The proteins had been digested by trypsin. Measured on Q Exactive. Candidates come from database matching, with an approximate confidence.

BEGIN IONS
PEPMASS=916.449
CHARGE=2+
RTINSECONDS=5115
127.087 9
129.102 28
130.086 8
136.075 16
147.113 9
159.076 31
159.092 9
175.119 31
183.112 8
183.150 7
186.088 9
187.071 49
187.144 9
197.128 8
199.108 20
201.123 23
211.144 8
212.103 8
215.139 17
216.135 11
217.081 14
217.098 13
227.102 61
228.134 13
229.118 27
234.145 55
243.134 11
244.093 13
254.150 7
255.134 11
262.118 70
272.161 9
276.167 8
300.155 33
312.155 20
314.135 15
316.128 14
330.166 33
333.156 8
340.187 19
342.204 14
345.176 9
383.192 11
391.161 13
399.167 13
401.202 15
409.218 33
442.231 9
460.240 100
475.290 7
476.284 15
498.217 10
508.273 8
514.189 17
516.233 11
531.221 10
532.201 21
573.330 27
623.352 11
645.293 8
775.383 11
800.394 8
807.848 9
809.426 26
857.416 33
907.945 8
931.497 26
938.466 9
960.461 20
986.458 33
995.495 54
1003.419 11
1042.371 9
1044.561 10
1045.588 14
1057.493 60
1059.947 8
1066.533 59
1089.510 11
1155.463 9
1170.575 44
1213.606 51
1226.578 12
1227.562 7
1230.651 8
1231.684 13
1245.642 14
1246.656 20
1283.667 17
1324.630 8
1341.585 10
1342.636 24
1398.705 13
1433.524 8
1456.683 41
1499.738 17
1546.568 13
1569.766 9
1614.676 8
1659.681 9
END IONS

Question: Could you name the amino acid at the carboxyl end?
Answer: Arginine (R)

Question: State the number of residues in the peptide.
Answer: 16 residues.

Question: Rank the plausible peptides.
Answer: QGFTDLLAEGYIDSFR
Est. probability: 99%

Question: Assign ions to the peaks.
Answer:
- y1, 175.119
- y3, 409.218
- y6, 800.394
- y7, 857.416
- y8, 986.458
- y9, 1057.493
- y10, 1170.575
- y11, 1283.667
- y12, 1398.705
- y13, 1499.738
- b2, 186.088
- b3, 333.156
- b3-17, 316.128
- b5-18, 531.221
- b5-17, 532.201
- b6-17, 645.293
- p-17(2+), 907.945
- internal-TDL-18, 312.155
- internal-TDL, 330.166
- internal-DLL, 342.204
- immonium Y, 136.075
Looks chimeric with: FNINEFAGEWFTVTR (2+), giving b2 262.118, y2 276.167, y4 476.284, y5 623.352, y6 809.426, y8 995.495, y9 1066.533, y10 1213.606, y11 1342.636, y12 1456.683, y13 1569.766